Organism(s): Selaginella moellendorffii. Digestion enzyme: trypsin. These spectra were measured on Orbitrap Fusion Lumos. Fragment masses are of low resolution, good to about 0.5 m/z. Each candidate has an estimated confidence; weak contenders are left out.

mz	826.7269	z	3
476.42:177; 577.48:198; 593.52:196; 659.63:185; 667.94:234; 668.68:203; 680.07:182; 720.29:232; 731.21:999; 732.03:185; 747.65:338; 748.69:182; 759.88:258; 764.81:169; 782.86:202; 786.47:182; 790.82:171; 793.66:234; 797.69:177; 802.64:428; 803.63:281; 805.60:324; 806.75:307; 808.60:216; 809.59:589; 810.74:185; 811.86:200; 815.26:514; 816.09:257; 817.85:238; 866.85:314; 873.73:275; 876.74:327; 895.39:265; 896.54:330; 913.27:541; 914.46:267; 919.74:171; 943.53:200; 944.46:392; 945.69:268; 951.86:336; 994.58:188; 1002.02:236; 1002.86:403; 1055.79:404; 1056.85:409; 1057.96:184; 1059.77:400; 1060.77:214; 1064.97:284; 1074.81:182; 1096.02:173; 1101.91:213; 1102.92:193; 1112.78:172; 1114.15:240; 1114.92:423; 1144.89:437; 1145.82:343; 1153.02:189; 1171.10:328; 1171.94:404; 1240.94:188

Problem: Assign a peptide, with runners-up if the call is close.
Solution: HNVEISFSYQDVDAAYEHVVR
Certainty: 0.99

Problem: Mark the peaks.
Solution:
* 593.52 = b5
* 802.64 = y6
* 809.59 = b7-H2O
* 810.74 = b7-H2O isotope
* 873.73 = y7
* 943.53 = y16++
* 944.46 = y8
* 1059.77 = y9
* 1060.77 = y9 isotope
* 1064.97 = y18++
* 1114.15 = y19++
* 1153.02 = b20++
* 1171.10 = y20++

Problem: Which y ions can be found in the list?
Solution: y6, y7, y8, y9, y16, y18, y19 and y20.

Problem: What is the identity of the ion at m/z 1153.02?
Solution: m/z 1153.02 is labelled b20++, which refers to the first 20 residues (HNVEISFSYQDVDAAYEHVV), charge 2+.

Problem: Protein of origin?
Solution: VOC domain-containing protein (SELMODRAFT_177122, D8S5R5), residues 77 to 97.